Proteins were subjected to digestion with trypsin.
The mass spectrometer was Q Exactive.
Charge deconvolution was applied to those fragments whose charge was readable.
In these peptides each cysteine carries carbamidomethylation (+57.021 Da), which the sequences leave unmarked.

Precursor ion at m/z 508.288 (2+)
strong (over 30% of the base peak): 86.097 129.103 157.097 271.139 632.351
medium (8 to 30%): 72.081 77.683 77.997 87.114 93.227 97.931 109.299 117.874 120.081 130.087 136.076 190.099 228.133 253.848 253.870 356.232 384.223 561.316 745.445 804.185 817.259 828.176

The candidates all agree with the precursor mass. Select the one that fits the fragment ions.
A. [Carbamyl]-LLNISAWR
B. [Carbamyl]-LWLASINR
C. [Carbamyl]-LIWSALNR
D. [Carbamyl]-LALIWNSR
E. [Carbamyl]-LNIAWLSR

Option E: [Carbamyl]-LNIAWLSR.

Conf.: 90%
Peak assignments:
86.10 → Imm-L/I
129.10 → a1
157.10 → b1
228.13 → internal NI
271.14 → b2
356.23 → a3
384.22 → b3
561.32 → y4
632.35 → y5
745.45 → y6